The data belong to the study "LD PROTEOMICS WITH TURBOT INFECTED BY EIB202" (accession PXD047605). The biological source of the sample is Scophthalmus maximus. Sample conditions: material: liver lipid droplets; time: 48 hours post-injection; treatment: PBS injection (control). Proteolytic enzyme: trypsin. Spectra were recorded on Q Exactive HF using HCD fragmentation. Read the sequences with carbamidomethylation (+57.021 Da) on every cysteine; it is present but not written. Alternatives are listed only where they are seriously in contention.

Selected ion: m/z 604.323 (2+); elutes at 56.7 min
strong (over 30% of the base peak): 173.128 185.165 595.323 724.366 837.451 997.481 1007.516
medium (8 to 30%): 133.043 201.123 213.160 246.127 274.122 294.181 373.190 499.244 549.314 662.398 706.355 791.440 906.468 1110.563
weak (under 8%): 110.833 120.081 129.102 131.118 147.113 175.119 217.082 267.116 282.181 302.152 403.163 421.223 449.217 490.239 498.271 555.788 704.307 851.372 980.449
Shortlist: {"SLTDEINFLR": 0.99}
Chemical formula: C53H86N14O18; Explained intensity: 20%; Backbone bonds with an ion: 6 of 9; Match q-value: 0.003; Specificity: one end was not made by the enzyme; Residues whose order the peaks leave open: S1-L2, N7-L9
Ions assigned: imm(F) 120.08 | a_2 173.13 | y_1 175.12 | b_2 201.12 | y_4 549.31 | y_5 662.40 | y_6 791.44 | y_7 906.47 | y_8 1007.52